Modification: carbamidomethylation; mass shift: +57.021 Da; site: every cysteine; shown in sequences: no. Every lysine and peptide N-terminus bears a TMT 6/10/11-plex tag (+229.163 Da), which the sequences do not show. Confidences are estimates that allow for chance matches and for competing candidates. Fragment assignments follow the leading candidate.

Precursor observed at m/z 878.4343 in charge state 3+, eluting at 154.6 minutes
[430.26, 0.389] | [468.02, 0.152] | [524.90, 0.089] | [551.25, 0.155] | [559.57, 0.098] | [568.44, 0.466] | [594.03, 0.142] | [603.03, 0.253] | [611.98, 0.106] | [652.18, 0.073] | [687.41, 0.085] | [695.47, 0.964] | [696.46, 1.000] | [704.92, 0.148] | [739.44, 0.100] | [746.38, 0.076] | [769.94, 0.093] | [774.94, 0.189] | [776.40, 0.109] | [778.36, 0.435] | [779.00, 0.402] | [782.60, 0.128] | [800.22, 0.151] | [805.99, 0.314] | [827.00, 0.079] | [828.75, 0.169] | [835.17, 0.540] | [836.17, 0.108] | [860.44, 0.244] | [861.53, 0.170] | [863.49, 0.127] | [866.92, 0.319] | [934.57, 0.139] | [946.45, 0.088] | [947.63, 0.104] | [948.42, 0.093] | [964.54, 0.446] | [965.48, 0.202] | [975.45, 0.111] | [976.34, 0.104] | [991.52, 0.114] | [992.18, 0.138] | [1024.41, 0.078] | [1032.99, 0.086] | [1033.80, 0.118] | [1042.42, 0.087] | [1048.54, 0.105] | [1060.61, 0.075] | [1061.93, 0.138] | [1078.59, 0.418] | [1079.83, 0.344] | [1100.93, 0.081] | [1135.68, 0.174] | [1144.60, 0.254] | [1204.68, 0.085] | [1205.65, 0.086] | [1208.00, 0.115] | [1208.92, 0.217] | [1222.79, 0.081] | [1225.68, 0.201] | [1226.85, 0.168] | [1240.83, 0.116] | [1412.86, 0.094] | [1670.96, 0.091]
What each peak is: y6 at 551.25; y8 at 739.44; y10 at 964.54; y11 at 1078.59; y12 at 1225.68; b2 at 430.26; b5 at 695.47; b7 at 863.49; b8 at 934.57; b8++ at 468.02; b9 at 1048.54; b10 at 1135.68; b10++ at 568.44; b11 at 1222.79; b12++ at 704.92; b13++ at 778.36; b17++ at 991.52; b18++ at 1042.42; b22++ at 1208.00; y10-H2O at 946.45; y11-H2O at 1060.61; b11-H2O at 1204.68; b11-NH3 at 1205.65; y10 isotope at 965.48; y12 isotope at 1226.85
Interpretation: AEPPAPAANSSWFNPQSTGFGASL (near certain, 99%)
Monoisotopic mass: 2632.2761 Da
Mass error: +1.9 ppm
Share of listed intensity explained: 44%
Cleavages seen: 14 of 23
From protein: DUF4203 domain-containing protein (PAPYR_6830, A0ABQ8UGZ8)
Residues the ladder does not order: A1-E2, P3-A5, P6-A7, P15-Q16, G19-A22, S23-L24

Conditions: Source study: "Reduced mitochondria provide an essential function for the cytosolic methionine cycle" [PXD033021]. The analysed material came from Paratrimastix pyriformis. Recorded for this sample: material: cells; tmt channels: differential centrifugation subcellular fractions (LOPIT). The proteins underwent trypsin digestion. Instrument = Orbitrap Fusion; fragmentation = CID. Expect fragment mass errors of up to 0.5 m/z.